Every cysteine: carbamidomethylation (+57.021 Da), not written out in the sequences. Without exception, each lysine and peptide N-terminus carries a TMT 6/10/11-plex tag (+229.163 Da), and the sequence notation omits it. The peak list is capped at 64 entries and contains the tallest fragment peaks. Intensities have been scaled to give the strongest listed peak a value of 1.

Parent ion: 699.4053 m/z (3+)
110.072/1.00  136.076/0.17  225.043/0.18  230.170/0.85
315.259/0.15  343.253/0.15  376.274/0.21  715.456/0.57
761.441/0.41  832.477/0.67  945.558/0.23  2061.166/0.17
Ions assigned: {"376.274": "y1", "715.456": "y4", "343.253": "b1", "761.441": "b5", "832.477": "b6", "945.558": "b7", "315.259": "a1", "110.072": "H immonium", "136.076": "Y immonium", "230.170": "tag ion"}
Assignment: LPTGYAIIEGHPELK (prob. 90%)
Molecular formula: C92[13C]8H160N20[15N]2O26 | Monoisotopic mass: 2095.2083 Da | Error: -6.8 ppm | From protein: D-serine dehydratase (zgc:162816, A0AB13A9S2) | Location: 294-308 | Organism: Danio rerio | Precursor neutral mass: 2095.194 Da | Residues the ladder does not order: P2-Y5, I8-H11, P12-L14

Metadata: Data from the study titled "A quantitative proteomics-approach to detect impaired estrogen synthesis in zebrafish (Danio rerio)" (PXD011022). Sample from Danio rerio. The proteins were cleaved with trypsin. Note that the instrument was Q Exactive.